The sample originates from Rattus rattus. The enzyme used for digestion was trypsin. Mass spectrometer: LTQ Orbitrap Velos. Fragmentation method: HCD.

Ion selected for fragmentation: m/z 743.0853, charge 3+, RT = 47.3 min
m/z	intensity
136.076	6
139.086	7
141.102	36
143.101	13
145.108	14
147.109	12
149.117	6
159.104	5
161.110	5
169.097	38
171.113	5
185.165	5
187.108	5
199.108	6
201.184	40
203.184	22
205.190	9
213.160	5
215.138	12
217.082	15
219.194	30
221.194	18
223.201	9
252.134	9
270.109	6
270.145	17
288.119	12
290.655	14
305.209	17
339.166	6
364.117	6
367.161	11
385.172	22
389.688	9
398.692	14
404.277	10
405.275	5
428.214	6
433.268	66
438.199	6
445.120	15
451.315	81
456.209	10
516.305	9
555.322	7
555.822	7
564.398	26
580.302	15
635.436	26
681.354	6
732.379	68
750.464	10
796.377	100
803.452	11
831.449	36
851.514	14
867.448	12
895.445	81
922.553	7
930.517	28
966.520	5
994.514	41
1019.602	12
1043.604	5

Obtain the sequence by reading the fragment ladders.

The uncharged mass of the precursor at m/z 743.0853 (3+) is 2226.234 Da.

y ladder, read from the C-terminal end, beginning with water plus a proton (19.018):
y1 451.315: +432.297 = K(+304.21)
y2 564.398: +113.083 = L/I
y3 635.436: +71.038 = A
y4 750.464: +115.028 = D
y5 851.514: +101.050 = T
y6 922.553: +71.039 = A
y7 1019.602: +97.049 = P
From the last y ion up to MH+: 1207.64 = a gap (residues unknown)

b series, N-terminal end first, starting from the mass of a proton (1.007):
b1 433.268: +432.261 = Q with the terminal +304.21
b2 580.302: +147.034 = M(+15.99)
b3 681.354: +101.052 = T
b4 796.377: +115.023 = D
b5 895.445: +99.068 = V
b6 994.514: +99.069 = V

From b 994.514, y 1019.602 and the neutral mass: 214.13 = a gap that fits L/I + T (order open)

Putting the steps together: (itraq8)-QM(ox)TDVV{214.13}PATDALK(itraq8). This is not a full sequence. Each L may be isoleucine.

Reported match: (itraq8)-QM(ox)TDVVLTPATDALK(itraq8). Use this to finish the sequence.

- LT: calculated 214.132, observed 214.13
Whole peptide: calculated 2226.239 Da, measured 2226.234.

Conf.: 99%
Peak annotations:
m/z 141.102: internal PA-28
m/z 169.097: internal PA
m/z 171.113: internal TP-28
m/z 185.165: internal VL-28
m/z 199.108: internal TP
m/z 213.160: internal VL
m/z 215.138: internal LT
m/z 217.082: internal TD
m/z 252.134: internal TPA-18
m/z 270.109: internal ATD-18
m/z 270.145: internal TPA
m/z 288.119: internal ATD
m/z 305.209: intact tag
m/z 364.117: internal M(ox)TD
m/z 385.172: internal PATD
m/z 405.275: a1
m/z 433.268: b1
m/z 451.315: y1
m/z 456.209: internal PATDA
m/z 516.305: y12^3
m/z 564.398: y2
m/z 580.302: b2
m/z 635.436: y3
m/z 681.354: b3
m/z 732.379: b4-64
m/z 750.464: y4
m/z 796.377: b4
m/z 831.449: b5-64
m/z 851.514: y5
m/z 867.448: a5
m/z 895.445: b5
m/z 922.553: y6
m/z 930.517: b6-64
m/z 966.520: a6
m/z 994.514: b6
m/z 1019.602: y7
m/z 1043.604: b7-64